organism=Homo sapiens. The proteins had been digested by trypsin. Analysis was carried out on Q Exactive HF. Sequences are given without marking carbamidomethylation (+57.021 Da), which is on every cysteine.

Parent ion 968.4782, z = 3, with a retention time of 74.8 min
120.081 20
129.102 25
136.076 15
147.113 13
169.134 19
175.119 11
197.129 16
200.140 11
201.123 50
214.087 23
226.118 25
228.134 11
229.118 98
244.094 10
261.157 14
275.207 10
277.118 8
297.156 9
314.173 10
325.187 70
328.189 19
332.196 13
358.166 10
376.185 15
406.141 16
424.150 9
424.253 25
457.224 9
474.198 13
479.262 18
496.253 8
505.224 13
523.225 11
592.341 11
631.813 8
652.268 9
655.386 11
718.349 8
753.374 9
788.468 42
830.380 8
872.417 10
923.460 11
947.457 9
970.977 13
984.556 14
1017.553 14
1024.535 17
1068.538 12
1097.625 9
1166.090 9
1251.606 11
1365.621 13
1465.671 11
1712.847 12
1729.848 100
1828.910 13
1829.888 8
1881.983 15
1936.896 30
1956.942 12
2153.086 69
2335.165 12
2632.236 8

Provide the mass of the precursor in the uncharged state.
That works out to 2902.413 Da: (m/z − 1.00728) × 3.

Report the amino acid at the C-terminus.
Lysine, symbol K.

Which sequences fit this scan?
VEVEFM(ox)PVQVPNDEEKNDPVLFANK
Est. probability: 99%

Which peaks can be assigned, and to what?
147.113: y_1, 261.157: y_2, 332.196: y_3, 479.262: y_4, 592.341: y_5, 788.468: y_7, 1017.553: y_9, 1729.848: y_15, 1828.910: y_16, 1956.942: y_17, 2153.086: y_19, 229.118: b_2, 328.189: b_3, 457.224: b_4, 947.457: b_8, 129.102: y_1-H2O, 1068.538: y_19-NH3(2+), 830.380: b_7-H2O, 201.123: a_2, 169.134: internal PV-CO, 197.129: internal PV, 200.140: internal VQ-CO, 228.134: internal VQ, 277.118: internal EF, 325.187: internal PVQ, 376.185: internal VEF, 424.253: internal PVQV, 523.225: internal VEFM(ox), 120.081: F immonium

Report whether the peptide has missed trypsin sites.
Yes: after K16 (1 in all).